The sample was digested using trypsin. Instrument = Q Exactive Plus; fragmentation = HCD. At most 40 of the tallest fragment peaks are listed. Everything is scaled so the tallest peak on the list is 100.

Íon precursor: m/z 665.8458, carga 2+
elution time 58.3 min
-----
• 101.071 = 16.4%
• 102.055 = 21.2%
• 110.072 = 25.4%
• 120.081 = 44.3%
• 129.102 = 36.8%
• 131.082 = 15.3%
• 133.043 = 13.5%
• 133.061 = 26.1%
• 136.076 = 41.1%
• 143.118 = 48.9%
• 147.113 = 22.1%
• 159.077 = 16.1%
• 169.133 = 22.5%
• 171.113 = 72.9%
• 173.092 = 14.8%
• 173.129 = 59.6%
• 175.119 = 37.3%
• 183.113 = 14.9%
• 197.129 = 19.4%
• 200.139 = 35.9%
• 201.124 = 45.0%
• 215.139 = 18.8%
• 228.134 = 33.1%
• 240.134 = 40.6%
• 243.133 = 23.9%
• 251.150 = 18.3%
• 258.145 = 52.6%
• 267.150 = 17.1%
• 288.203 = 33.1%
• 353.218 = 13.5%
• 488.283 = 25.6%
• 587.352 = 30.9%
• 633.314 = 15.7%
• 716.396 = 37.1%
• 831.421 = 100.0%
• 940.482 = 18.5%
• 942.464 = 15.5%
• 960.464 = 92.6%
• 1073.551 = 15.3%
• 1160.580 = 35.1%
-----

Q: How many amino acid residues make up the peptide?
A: Number of residues: 12.

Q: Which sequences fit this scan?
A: VASLEN[Deamidated]EVAELR - 99%

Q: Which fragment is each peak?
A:
  102.06 Imm-E
  131.08 int. AS-CO
  143.12 a2+
  159.08 int. AS
  171.11 b2+
  173.13 int. SL-CO
  175.12 y1+
  183.11 int. SL-H2O
  201.12 int. SL
  215.14 int. LE-CO
  240.13 b3-H2O+
  243.13 int. LE
  258.15 b3+
  288.20 y2+
  353.22 b4-H2O+
  488.28 y4+
  587.35 y5+
  716.40 y6+
  831.42 y7+
  960.46 y8+
  1073.55 y9+
  1160.58 y10+